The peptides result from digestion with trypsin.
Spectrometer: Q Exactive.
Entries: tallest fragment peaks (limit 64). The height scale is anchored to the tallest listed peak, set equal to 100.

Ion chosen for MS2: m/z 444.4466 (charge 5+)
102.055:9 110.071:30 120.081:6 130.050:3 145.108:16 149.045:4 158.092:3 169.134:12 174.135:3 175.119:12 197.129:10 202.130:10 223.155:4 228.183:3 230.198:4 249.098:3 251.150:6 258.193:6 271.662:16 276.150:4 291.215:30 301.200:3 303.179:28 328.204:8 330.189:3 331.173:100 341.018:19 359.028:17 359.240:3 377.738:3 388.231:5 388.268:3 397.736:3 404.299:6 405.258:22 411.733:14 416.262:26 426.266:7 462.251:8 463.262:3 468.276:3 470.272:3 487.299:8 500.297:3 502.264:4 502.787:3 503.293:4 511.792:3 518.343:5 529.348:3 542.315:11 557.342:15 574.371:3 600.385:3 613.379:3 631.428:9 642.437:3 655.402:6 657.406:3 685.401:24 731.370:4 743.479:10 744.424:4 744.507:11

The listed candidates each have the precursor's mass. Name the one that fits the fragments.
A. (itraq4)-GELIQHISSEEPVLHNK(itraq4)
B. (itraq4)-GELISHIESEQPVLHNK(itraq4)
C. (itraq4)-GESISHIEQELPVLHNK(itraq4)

Choice A, (itraq4)-GELIQHISSEEPVLHNK(itraq4). Matched fragment ions of the b and y series: 15 for A, 11 for B and 10 for C.

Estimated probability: 99%
Ion assignments:
- 102.055: Imm-E
- 110.071: Imm-H
- 145.108: cleaved tag
- 169.134: int(PV-CO)
- 174.135: a1
- 197.129: int(PV)
- 202.130: b1
- 223.155: int(HI-CO)
- 251.150: int(HI)
- 271.662: y3(2+)
- 291.215: y1
- 303.179: a2
- 328.204: y4(2+)
- 331.173: b2
- 377.738: y5(2+)
- 388.231: y2-NH3
- 405.258: y2
- 411.733: b6(2+)
- 416.262: a3
- 426.266: y6(2+)
- 468.276: b7(2+)
- 502.787: b8-H2O(2+)
- 503.293: b8-H2O(2+) isotope
- 511.792: b8(2+)
- 529.348: a4
- 542.315: y3
- 557.342: b4
- 655.402: y4
- 657.406: a5
- 685.401: b5